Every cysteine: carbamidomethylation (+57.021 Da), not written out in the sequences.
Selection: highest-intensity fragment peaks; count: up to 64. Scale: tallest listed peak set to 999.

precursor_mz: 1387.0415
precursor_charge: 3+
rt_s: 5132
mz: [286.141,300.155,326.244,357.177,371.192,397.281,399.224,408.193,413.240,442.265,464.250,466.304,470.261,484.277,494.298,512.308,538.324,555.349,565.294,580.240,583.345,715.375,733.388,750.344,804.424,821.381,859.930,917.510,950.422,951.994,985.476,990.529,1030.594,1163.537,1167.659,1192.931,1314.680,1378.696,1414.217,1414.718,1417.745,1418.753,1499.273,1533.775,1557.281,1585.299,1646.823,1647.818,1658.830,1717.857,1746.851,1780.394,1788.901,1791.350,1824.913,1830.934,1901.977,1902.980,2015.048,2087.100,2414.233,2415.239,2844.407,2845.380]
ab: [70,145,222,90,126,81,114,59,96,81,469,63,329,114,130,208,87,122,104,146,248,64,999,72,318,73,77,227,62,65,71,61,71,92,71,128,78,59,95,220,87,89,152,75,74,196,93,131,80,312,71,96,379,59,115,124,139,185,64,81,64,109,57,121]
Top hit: VLLADAPYFGDGLAENVAEQALAIANDYSHILAPATPYGK (0.99)
Modified residues: none
Theoretical neutral mass: 4158.0950 Da
Precursor mass error: +1.8 ppm
Share of listed intensity explained: 73%
Cleavages seen: 22 of 39
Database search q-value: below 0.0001
Peak identities: 286.14 (int DGL); 300.16 (int LAD); 326.24 (b3); 357.18 (int DGLA); 371.19 (int LADA); 397.28 (b4); 408.19 (int PYF); 413.24 (int LLAD); 464.25 (y4); 494.30 (b5-H2O); 512.31 (b5); 555.35 (a6); 565.29 (y5); 580.24 (int PYFGD); 583.35 (b6); 715.38 (y7-H2O); 733.39 (y7); 804.42 (y8); 917.51 (y9); 990.53 (b9); 1030.59 (y10); 1167.66 (y11); 1314.68 (b13-H2O); 1378.70 (y26++); 1414.22 (y27++); 1414.72 (y27++ iso1); 1417.75 (y13); 1418.75 (y13 iso1); 1499.27 (y29++); 1585.30 (y31++); 1658.83 (y32++); 1717.86 (y16); 1788.90 (y34++); 1830.93 (y17); 1901.98 (y18); 1902.98 (y18 iso1); 2015.05 (y19); 2414.23 (y23); 2415.24 (y23 iso1)

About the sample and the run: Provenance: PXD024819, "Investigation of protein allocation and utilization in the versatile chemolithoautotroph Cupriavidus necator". The sample derives from Cupriavidus necator H16. Experimental condition: strain: H16 (DSM 428); genome: GCA_000009285.2; material: whole cells; setting: chemostat steady state; medium: minimal medium, ammonium limitation (fructose carbon source); dilution rate: 0.20 per hour. Proteins were digested with trypsin. Fragmentation: HCD; instrument: Q Exactive HF.